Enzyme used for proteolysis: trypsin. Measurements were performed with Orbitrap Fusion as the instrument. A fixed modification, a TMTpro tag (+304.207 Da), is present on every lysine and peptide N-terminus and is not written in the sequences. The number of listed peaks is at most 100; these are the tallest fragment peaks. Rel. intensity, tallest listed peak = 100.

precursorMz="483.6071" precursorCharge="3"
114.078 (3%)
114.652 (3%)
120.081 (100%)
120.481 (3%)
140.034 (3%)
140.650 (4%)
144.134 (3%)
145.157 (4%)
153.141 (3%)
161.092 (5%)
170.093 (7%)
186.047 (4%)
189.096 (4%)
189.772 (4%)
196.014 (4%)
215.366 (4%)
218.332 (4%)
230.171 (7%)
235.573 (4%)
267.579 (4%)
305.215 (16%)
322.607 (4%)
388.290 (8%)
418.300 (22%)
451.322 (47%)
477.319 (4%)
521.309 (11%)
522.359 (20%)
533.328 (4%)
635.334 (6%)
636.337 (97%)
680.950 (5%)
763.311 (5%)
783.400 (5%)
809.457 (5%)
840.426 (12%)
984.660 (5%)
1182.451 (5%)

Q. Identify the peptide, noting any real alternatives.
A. LCDFGSAK [near certain]

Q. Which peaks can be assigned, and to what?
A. {"120.081": "imm. F", "305.215": "intact tag", "418.300": "b1", "451.322": "y1", "521.309": "b2", "522.359": "y2", "636.337": "b3", "783.400": "b4", "840.426": "b5"}

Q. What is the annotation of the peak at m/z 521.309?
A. It is b2 at m/z 521.309: the first 2 residues (LC), charge 1+.

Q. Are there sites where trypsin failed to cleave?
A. Missed sites: 0.